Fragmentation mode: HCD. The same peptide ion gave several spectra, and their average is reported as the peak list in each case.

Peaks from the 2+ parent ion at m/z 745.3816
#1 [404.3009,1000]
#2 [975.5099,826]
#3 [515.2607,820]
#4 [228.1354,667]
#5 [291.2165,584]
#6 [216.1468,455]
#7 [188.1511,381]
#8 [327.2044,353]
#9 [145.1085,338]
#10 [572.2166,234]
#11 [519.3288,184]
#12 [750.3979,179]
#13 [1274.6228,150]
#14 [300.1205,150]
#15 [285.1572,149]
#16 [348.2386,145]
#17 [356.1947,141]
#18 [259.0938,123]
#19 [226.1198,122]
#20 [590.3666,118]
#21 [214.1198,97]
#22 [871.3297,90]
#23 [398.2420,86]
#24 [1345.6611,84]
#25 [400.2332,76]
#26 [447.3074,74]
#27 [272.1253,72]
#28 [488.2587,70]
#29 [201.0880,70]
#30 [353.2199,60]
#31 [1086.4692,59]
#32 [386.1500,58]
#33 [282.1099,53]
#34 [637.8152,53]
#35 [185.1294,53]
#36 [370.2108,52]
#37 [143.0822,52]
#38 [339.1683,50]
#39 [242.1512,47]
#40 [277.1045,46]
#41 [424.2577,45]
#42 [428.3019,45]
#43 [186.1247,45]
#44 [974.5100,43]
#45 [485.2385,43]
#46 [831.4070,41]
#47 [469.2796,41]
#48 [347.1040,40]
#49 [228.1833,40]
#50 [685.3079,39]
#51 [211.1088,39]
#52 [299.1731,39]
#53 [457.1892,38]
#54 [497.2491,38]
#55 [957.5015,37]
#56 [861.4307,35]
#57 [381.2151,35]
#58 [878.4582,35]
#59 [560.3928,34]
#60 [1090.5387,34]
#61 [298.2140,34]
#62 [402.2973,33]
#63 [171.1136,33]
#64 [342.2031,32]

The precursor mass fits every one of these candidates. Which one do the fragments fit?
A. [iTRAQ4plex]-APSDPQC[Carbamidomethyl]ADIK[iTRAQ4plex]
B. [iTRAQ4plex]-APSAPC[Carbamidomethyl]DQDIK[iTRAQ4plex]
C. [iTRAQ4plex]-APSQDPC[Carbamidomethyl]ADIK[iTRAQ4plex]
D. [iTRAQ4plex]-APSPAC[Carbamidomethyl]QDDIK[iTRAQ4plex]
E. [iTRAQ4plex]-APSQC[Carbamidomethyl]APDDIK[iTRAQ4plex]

A, which is [iTRAQ4plex]-APSDPQC[Carbamidomethyl]ADIK[iTRAQ4plex]. Totals of matched b and y ions: 15 for A, 9 for B, 11 for C, 10 for D and 9 for E.

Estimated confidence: 99%
Peak labels: 404.30 = y2, 975.51 = y7, 515.26 = b4, 291.22 = y1, 216.15 = b1, 188.15 = a1, 145.11 = whole tag, 572.22 = int(PQC[Carbamidomethyl]AD), 519.33 = y3, 750.40 = y5, 1274.62 = y10, 300.12 = int(PSD), 226.12 = int(PQ), 590.37 = y4, 400.23 = b3, 488.26 = y7(2+), 1086.47 = b9, 386.15 = int(PQC[Carbamidomethyl]), 282.11 = int(PSD-H2O), 637.82 = y10(2+), 347.10 = int(C[Carbamidomethyl]AD), 685.31 = int(PQC[Carbamidomethyl]ADI), 457.19 = int(PQC[Carbamidomethyl]A), 497.25 = b4-H2O, 957.50 = y7-H2O, 861.43 = y6-NH3, 878.46 = y6, 1090.54 = y8